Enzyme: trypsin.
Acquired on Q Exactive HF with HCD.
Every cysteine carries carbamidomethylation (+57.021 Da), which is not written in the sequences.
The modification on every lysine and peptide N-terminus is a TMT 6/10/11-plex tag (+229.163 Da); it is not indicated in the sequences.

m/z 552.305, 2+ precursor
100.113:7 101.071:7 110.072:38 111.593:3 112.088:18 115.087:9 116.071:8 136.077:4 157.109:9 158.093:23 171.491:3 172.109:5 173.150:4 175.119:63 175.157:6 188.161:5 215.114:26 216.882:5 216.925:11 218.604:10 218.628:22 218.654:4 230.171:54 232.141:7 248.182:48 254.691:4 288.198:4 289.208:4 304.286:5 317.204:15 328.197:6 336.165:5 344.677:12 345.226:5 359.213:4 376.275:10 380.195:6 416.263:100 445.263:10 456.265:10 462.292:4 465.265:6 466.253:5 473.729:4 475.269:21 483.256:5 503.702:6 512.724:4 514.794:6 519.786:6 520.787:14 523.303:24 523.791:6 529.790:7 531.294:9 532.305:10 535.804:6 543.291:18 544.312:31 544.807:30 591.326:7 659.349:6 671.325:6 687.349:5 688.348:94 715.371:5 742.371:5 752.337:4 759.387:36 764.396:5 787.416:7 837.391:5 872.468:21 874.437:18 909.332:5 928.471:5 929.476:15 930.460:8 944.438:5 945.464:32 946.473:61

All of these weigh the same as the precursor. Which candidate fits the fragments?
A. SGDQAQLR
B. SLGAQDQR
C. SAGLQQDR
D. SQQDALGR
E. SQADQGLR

D: SQQDALGR. The matched b and y ions number 7 for A, 4 for B, 6 for C, 12 for D and 9 for E.

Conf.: 99%
Fragment annotation:
imm. Q 101.071
imm. R-NH3 112.088
y1-H2O 157.109
y1-NH3 158.093
y1 175.119
y2-NH3 215.114
tag ion 230.171
y2 232.141
a1 289.208
b1 317.204
y3-NH3 328.197
y3 345.226
y4 416.263
b2 445.263
y5 531.294
y6 659.349
b4-NH3 671.325
b4 688.348
b5 759.387
y7 787.416
b6 872.468